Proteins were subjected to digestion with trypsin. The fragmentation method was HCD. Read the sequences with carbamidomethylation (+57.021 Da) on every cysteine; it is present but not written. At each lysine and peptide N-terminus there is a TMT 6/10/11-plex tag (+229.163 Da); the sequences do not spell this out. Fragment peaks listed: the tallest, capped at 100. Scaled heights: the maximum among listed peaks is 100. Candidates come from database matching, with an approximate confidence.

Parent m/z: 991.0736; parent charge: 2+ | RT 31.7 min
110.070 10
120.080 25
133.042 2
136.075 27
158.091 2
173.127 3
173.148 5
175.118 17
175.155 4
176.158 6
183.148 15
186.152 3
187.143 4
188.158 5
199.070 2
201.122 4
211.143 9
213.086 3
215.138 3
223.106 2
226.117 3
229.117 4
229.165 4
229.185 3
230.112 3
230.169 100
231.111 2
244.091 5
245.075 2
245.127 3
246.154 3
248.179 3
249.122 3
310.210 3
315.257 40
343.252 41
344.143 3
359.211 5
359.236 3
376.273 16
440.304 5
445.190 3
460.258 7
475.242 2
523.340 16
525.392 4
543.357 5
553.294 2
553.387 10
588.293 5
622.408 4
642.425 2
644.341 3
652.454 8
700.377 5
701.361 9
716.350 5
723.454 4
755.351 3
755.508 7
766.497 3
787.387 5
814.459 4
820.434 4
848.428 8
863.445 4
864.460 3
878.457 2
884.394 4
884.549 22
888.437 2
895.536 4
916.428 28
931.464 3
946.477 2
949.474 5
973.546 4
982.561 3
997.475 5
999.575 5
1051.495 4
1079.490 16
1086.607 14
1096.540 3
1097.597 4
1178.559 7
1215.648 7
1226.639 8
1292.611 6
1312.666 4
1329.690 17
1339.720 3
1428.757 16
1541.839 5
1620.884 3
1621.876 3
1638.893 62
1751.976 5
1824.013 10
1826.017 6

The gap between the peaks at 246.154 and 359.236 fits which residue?
The difference is 113.082, which corresponds to leucine or isoleucine (L/I), residue mass 113.084.

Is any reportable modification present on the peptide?
The answer is no.

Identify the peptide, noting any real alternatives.
LPIVNESDELVAIIAR - 0.99

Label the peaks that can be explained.
175.118 [y1], 246.154 [y2], 359.236 [y3], 543.357 [y5], 642.425 [y6], 755.508 [y7], 884.549 [y8], 999.575 [y9], 1086.607 [y10], 1215.648 [y11], 1329.690 [y12], 1428.757 [y13], 1541.839 [y14], 1638.893 [y15], 343.252 [b1], 440.304 [b2], 553.387 [b3], 652.454 [b4], 766.497 [b5], 895.536 [b6], 982.561 [b7], 1097.597 [b8], 1226.639 [b9], 1339.720 [b10], 158.091 [y1-NH3], 1312.666 [y12-NH3], 1620.884 [y15-H2O], 1621.876 [y15-NH3], 315.257 [a1], 525.392 [a3], 310.210 [PIV internal], 445.190 [SDEL internal], 553.294 [PIVNE internal], 230.169 [cleaved tag]

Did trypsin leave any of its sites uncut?
The peptide contains none.

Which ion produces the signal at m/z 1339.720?
m/z 1339.720 represents b10, namely the first 10 residues (LPIVNESDEL), charge 1+.

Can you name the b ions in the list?
b1, b2, b3, b4, b5, b6, b7, b8, b9 and b10.

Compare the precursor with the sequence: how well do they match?
The calculated m/z equals 991.0802; accordingly, the error equals -6.7 ppm.